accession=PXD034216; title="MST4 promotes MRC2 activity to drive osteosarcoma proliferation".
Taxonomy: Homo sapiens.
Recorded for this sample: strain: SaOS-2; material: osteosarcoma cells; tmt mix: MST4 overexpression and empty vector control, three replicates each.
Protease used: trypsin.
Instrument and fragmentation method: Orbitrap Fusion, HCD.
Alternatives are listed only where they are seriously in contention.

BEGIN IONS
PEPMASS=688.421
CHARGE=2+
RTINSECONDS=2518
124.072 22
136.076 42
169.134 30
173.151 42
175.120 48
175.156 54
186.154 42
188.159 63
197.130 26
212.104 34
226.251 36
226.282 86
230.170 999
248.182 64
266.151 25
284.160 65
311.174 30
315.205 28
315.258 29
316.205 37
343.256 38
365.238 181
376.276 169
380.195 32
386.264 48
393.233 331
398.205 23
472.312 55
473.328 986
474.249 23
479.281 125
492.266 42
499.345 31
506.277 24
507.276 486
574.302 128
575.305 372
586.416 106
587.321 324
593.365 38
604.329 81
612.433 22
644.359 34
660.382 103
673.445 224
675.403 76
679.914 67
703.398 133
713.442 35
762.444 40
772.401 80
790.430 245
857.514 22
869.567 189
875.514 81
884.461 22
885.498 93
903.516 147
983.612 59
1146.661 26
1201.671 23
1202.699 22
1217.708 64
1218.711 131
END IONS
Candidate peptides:
1) [TMT6plex]-YNPVSLPK[TMT6plex], probability 0.99
PTMs: a TMT 6/10/11-plex tag on the N-terminus and a TMT 6/10/11-plex tag on K8
Elemental formula: C59[13C]8H108N12[15N]2O16
Calculated monoisotopic mass: 1374.8277 Da
Backbone bonds with an ion: 7 of 7
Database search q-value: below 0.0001
Taxon: Homo sapiens
Neutral mass: 1374.827 Da
Order not fixed by the main ion series: none
Annotation:
m/z 136.076: imm. Y
m/z 169.134: internal-PV-CO
m/z 197.130: internal-PV
m/z 212.104: internal-NP
m/z 230.170: intact tag
m/z 266.151: internal-PVS-H2O
m/z 284.160: internal-PVS
m/z 311.174: internal-NPV
m/z 365.238: a1
m/z 376.276: y1
m/z 393.233: b1
m/z 398.205: internal-NPVS
m/z 473.328: y2
m/z 479.281: a2
m/z 507.276: b2
m/z 586.416: y3
m/z 604.329: b3
m/z 673.445: y4
m/z 675.403: a4
m/z 679.914: parent-NH3++
m/z 703.398: b4
m/z 790.430: b5
m/z 869.567: y6
m/z 875.514: a6
m/z 885.498: b6-H2O
m/z 903.516: b6
m/z 983.612: y7